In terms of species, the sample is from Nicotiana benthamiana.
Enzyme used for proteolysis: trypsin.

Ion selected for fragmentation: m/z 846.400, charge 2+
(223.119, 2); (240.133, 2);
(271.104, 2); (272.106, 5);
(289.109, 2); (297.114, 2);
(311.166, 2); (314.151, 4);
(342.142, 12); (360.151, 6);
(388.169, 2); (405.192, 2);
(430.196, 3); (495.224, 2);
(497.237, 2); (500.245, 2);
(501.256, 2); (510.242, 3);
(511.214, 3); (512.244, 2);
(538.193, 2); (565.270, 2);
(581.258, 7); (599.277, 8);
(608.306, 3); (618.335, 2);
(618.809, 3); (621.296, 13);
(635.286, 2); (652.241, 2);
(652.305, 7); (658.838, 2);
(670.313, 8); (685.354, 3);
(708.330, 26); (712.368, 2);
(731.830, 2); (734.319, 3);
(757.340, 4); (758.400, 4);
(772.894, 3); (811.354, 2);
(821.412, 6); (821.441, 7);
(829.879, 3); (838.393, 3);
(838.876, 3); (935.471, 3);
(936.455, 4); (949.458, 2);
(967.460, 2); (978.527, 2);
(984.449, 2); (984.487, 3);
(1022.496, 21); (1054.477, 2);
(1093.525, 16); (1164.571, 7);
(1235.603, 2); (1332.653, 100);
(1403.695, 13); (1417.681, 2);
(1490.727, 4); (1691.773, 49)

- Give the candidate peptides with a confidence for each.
  SNSAPAAASNISPDAYR [near certain]

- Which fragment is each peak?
  1332.653 -> y(13); 708.330 -> y(6); 1022.496 -> y(9); 1093.525 -> y(10); 1403.695 -> y(14); 621.296 -> y(5); 342.142 -> b(4)-H2O; 599.277 -> b(7); 670.313 -> b(8); 1164.571 -> y(11); 581.258 -> b(7)-H2O; 652.305 -> b(8)-H2O; 360.151 -> b(4); 821.412 -> y(7); 757.340 -> b(9); 1490.727 -> y(15); 511.214 -> b(6)-NH3; 935.471 -> y(8); 984.487 -> b(11); 1054.477 -> b(12)-NH3; 1235.603 -> y(12); 240.133 -> internal-APA; 967.460 -> b(11)-NH3; 512.244 -> internal-PAAASN; 271.104 -> b(3)-H2O; 289.109 -> b(3)

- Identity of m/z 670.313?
  m/z 670.313 is due to b(8), that is, the first 8 residues (SNSAPAAA), charge 1+.

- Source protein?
  RNA helicase (LOC104245772, A0A1U7Y6I0, Nicotiana sylvestris), residues 125 to 141.

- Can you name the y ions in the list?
  y5, y6, y7, y8, y9, y10, y11, y12, y13, y14 and y15.

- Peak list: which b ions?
  b3, b4, b7, b8, b9 and b11.